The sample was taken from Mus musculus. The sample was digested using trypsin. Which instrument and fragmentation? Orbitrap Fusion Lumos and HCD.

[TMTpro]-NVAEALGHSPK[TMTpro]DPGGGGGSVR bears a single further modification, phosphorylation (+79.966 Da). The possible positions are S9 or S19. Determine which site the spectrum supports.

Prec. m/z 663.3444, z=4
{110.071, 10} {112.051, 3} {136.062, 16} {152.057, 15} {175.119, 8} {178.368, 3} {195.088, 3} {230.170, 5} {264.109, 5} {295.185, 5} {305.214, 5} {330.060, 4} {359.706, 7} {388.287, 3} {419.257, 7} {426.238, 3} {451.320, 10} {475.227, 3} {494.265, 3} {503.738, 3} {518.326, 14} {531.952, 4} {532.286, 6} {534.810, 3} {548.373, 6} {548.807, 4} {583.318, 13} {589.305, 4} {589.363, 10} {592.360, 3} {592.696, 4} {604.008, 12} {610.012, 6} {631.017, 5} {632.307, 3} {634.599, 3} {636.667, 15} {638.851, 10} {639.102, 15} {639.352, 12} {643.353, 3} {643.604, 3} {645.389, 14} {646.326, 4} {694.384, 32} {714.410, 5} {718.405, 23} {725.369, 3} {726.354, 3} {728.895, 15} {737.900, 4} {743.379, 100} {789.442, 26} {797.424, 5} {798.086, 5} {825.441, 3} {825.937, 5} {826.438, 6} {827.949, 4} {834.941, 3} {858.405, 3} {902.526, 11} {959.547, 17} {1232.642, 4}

The modification is located at S9, i.e. [TMTpro]-NVAEALGHS[Phospho]PK[TMTpro]DPGGGGGSVR. b12+++ at 636.667, y12++ at 694.384 and y9 at 743.379 can be matched with the modification on S9, but not with it on S19.

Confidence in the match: very high, 99%
What each peak is: 743.379 [y9], 694.384 [y12++], 789.442 [b5], 718.405 [b4], 959.547 [b7], 636.667 [b12+++], 639.102 [p-H3PO4++++ 13C], 728.895 [y13-H3PO4++], 518.326 [b2], 645.389 [internal-PK[TMTpro]D], 583.318 [b9-H3PO4++], 639.352 [p-H3PO4++++ 13C2], 902.526 [b6], 110.071 [imm(H)], 589.363 [b3], 638.851 [p-H3PO4++++], 175.119 [y1], 419.257 [b1], 826.438 [y15-H3PO4++ 13C], 532.286 [y6], 797.424 [y14-H3PO4++], 305.214 [cleaved tag], 825.937 [y15-H3PO4++], 548.807 [b8++], 646.326 [y8], 589.305 [y7], 195.088 [internal-GH], 725.369 [y9-H2O], 632.307 [b9++], 726.354 [y9-NH3], 858.405 [y10]